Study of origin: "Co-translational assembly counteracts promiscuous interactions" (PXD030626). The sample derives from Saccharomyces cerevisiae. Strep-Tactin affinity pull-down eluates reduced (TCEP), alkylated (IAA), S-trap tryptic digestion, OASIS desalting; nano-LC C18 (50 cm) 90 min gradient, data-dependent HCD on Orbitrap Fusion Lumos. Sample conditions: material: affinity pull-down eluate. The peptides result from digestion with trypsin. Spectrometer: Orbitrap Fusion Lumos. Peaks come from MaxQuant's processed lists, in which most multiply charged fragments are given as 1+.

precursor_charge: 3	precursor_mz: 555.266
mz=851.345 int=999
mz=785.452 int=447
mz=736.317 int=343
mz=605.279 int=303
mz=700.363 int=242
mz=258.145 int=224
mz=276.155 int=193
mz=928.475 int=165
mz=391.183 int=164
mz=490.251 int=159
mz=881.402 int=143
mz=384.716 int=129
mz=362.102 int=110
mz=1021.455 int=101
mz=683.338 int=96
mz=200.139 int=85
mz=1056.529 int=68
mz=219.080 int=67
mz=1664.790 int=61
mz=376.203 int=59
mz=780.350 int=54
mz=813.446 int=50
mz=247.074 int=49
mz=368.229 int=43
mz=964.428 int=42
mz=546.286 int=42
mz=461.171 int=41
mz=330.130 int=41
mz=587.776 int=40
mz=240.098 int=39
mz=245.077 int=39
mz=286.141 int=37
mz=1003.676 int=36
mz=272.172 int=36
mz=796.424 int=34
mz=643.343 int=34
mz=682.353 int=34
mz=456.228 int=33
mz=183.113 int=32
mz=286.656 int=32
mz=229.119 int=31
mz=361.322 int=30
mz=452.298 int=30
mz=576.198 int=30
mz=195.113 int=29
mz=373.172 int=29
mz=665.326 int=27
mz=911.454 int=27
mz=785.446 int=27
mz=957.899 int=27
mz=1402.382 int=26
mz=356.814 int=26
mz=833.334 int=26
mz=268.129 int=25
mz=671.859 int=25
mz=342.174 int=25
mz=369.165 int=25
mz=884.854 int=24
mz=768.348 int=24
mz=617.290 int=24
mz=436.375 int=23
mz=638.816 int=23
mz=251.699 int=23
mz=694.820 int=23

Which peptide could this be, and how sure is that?
KKEEQGIDMDVDEK
Est. probability: 99%
Not ruled out: none found

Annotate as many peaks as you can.
219.080 (int DM-CO); 229.119 (int ID); 245.077 (int DE); 247.074 (int DM); 258.145 (b(4)^2+); 276.155 (y(2)); 286.141 (int GID); 330.130 (int DVD); 342.174 (b(6)-NH3^2+); 362.102 (int DMD); 368.229 (b(3)-H2O); 373.172 (y(3)-H2O); 391.183 (y(3)); 456.228 (b(8)-NH3^2+); 461.171 (int DMDV); 490.251 (y(4)); 587.776 (b(10)^2+); 605.279 (y(5)); 643.343 (b(5)); 682.353 (b(6)-H2O); 683.338 (b(6)-NH3); 694.820 (b(12)^2+); 700.363 (b(6)); 736.317 (y(6)); 768.348 (y(13)^2+); 785.452 (a(7)); 796.424 (b(7)-NH3); 813.446 (b(7)); 833.334 (y(7)-H2O); 851.345 (y(7)); 911.454 (b(8)-NH3); 928.475 (b(8)); 964.428 (y(8)); 1021.455 (y(9))

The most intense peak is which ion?
The peak at m/z 851.345 comes from y(7), that is, the last 7 residues (DMDVDEK), charge 1+.

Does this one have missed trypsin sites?
2 missed: after K1 and K2.

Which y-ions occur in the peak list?
y2, y3, y4, y5, y6, y7, y8, y9 and y13.